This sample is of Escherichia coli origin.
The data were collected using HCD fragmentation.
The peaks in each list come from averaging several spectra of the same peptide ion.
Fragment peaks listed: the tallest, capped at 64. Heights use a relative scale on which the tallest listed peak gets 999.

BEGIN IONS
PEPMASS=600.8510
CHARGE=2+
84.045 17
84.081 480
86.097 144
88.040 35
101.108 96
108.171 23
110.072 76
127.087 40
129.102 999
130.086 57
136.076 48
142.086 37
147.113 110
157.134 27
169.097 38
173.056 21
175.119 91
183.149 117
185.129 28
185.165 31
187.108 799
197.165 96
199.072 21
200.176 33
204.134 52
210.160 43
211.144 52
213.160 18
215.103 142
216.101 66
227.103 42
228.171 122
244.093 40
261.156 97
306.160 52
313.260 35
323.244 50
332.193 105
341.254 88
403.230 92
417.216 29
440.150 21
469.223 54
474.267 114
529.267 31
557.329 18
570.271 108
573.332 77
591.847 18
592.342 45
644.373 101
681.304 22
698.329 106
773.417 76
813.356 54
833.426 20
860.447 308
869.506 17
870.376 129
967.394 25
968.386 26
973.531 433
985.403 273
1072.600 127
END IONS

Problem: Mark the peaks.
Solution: 84.05 -> Imm-E-H2O, 84.08 -> Imm-K-NH3, 86.10 -> Imm-L/I, 101.11 -> a1, 129.10 -> y1-H2O, 130.09 -> y1-NH3, 147.11 -> y1, 185.17 -> internal VI-CO, 187.11 -> y2-NH3, 200.18 -> a2, 204.13 -> y2, 210.16 -> b2-H2O, 211.14 -> b2-NH3, 213.16 -> internal VI, 228.17 -> b2, 261.16 -> y3, 313.26 -> a3, 323.24 -> b3-H2O, 332.19 -> y4, 341.25 -> b3, 403.23 -> y5, 474.27 -> y6, 557.33 -> b5, 573.33 -> y7, 591.85 -> parent-H2O++, 592.34 -> parent-NH3++, 644.37 -> y8, 773.42 -> y9, 860.45 -> y10, 869.51 -> b9, 973.53 -> y11, 1072.60 -> y12

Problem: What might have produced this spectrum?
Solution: KVISEAVAAAGGK
How sure: 99%

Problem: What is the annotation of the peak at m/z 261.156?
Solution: The peak at m/z 261.156 is y3: the last 3 residues (GGK), charge 1+.

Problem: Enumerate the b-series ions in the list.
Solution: b2, b3, b5 and b9.